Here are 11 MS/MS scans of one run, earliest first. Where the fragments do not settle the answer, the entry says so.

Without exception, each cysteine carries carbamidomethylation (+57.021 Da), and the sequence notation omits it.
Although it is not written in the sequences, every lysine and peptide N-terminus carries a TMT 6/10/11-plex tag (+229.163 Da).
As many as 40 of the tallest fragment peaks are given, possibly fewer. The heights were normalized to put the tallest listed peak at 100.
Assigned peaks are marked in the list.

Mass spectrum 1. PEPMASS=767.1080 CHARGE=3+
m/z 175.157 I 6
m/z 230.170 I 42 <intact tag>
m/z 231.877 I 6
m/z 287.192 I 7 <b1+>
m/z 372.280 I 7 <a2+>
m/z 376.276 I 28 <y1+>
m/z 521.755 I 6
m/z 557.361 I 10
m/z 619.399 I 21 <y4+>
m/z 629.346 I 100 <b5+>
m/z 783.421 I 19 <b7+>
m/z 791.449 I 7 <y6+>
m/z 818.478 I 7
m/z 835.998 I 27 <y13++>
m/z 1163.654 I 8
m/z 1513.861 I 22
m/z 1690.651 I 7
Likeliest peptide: GLGGDPGP[+15.9949]VGVKGDSGVK
Estimated confidence: very low, 30%
Other contenders: GLGGDP[+15.9949]GPVGVKGDSGVK, very low, 5%
Same sequence; the site is what is uncertain.

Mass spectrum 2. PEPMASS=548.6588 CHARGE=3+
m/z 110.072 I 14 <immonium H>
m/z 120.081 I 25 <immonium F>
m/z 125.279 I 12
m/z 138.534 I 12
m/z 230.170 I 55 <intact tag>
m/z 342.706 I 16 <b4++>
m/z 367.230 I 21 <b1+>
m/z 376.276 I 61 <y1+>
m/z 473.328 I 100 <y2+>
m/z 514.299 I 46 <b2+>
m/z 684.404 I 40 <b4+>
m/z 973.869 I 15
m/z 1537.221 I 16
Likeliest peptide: HFVALSTNAPK isolated at M+1
Estimated confidence: very high, 99%
Calculated monoisotopic mass: 1641.9608 Da
Explained intensity: 87%

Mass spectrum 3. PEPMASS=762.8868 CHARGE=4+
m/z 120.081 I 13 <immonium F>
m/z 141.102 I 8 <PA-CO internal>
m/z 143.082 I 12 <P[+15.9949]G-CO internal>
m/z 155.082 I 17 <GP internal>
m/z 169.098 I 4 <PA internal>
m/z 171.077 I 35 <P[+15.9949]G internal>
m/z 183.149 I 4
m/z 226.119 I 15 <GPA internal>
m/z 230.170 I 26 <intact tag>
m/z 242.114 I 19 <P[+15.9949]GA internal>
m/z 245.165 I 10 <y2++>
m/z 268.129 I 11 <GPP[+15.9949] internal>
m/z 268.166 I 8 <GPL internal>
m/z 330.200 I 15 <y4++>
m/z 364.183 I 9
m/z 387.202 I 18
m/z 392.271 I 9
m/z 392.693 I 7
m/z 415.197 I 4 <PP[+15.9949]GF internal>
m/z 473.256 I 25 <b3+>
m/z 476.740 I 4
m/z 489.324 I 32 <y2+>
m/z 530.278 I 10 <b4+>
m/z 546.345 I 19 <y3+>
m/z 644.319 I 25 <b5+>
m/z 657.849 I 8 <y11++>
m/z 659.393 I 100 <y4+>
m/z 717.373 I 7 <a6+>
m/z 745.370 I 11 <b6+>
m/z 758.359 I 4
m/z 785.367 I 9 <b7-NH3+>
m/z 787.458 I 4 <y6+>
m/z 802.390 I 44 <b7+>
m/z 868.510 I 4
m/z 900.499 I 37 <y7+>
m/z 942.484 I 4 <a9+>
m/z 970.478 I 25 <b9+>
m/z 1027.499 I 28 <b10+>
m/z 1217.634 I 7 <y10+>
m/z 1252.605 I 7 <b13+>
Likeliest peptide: GADGNTGPAGPAGPLGSAGPP[+15.9949]GFP[+15.9949]GAP[+15.9949]GP[+15.9949]K
Estimated confidence: moderate, 70%

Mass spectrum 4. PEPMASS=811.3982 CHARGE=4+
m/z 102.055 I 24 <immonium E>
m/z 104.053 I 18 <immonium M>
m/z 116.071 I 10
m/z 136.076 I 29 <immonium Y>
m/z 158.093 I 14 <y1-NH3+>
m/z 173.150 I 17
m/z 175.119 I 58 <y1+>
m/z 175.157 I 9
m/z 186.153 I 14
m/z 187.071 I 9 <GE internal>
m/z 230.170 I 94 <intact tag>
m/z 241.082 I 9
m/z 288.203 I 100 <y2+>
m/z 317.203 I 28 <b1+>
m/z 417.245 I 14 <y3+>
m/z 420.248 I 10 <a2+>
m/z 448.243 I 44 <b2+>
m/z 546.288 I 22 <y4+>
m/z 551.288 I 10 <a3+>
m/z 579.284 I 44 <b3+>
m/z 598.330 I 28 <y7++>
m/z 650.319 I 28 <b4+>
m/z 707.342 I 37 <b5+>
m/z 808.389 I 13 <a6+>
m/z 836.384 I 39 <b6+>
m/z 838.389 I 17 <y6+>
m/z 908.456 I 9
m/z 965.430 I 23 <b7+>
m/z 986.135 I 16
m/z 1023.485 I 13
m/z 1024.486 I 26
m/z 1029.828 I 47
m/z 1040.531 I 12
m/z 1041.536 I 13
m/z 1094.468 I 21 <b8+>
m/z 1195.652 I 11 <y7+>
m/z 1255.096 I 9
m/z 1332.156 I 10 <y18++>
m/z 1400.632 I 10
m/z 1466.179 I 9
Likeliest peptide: SMMAGEEEYSTKEDKYEEEIR isolated at M+1
Estimated confidence: very high, 99%
Calculated monoisotopic mass: 3240.5775 Da
Explained intensity: 77%

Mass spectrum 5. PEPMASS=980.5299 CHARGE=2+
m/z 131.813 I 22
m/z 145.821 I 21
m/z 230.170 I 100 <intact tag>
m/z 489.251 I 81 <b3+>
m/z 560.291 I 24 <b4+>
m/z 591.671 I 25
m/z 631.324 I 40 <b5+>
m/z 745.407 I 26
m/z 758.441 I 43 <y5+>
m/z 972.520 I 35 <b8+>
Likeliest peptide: SGDAAIVEMVPGKPM
Estimated confidence: high, 90%
Calculated monoisotopic mass: 1959.0575 Da
Explained intensity: 77%

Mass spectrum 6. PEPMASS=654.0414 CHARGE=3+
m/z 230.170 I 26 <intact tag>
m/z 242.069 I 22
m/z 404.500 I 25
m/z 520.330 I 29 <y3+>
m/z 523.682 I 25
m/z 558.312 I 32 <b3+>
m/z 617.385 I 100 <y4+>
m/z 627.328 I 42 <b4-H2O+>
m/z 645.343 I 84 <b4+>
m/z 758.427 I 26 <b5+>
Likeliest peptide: EAQSLISAAIEPGSK isolated at M+1
Estimated confidence: high, 90%
Calculated monoisotopic mass: 1958.1090 Da
Explained intensity: 82%

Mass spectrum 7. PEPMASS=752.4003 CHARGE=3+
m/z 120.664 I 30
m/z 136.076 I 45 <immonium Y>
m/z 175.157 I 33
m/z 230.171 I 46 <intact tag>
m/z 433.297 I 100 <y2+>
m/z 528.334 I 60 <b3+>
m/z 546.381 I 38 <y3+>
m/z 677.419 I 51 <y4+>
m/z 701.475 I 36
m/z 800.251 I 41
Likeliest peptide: NALSNSLYCPDIMLGK isolated at M+1
Estimated confidence: high, 90%
Calculated monoisotopic mass: 2253.1903 Da
Explained intensity: 71%

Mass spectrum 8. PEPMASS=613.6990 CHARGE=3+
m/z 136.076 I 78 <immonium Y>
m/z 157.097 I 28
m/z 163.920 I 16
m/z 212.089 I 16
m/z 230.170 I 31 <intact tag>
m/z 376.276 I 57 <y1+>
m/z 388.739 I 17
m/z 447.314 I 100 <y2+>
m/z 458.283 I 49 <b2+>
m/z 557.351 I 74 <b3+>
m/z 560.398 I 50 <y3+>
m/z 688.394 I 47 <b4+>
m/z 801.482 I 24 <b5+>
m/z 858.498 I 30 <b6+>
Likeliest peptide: EVVMLGYGSLIAK isolated at M+1
Estimated confidence: very high, 99%
Calculated monoisotopic mass: 1837.0789 Da
Explained intensity: 87%

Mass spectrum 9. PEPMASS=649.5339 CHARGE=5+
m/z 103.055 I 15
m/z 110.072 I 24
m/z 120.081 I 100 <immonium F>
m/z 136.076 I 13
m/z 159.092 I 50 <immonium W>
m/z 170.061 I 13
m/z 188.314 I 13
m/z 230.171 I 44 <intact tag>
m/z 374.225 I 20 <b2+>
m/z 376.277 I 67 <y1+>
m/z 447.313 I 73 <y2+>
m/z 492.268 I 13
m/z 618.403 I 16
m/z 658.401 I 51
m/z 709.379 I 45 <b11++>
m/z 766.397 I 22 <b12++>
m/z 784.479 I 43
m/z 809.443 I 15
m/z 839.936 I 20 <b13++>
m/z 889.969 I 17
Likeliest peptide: SGPFGQVFRPDNFVFGQSGAGNNWAK isolated at M+1
Estimated confidence: low, 55%

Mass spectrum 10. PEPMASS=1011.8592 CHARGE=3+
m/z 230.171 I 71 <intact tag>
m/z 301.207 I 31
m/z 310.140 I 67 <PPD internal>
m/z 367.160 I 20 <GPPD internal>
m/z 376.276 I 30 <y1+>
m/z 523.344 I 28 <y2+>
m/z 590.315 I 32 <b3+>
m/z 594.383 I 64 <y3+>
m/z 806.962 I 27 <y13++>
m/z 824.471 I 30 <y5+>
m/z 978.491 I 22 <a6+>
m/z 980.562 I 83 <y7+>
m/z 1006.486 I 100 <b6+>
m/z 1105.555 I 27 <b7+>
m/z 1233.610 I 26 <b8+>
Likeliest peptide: SSWWTEVQMGPPDPILGVTEAFK
Estimated confidence: high, 90%
Calculated monoisotopic mass: 3032.5723 Da
Explained intensity: 95%

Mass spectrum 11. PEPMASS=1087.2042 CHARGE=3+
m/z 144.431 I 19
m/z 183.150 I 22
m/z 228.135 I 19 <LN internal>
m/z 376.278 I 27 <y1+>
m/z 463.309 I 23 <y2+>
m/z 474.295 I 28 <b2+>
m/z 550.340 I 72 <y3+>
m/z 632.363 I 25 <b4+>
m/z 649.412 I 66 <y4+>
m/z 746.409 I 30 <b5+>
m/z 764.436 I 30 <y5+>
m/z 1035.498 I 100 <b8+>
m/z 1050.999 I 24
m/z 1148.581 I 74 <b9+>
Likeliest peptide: LMSANSSDLPLNIECFMNDIDVSSK isolated at M+1
Estimated confidence: high, 85%
Calculated monoisotopic mass: 3257.6024 Da
Explained intensity: 88%

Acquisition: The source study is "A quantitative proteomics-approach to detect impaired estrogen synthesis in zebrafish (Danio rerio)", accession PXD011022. The sample originates from Danio rerio. Conditions of this sample: material: testis; time: 21 days exposure. Protease used: trypsin. MS instrument: Q Exactive.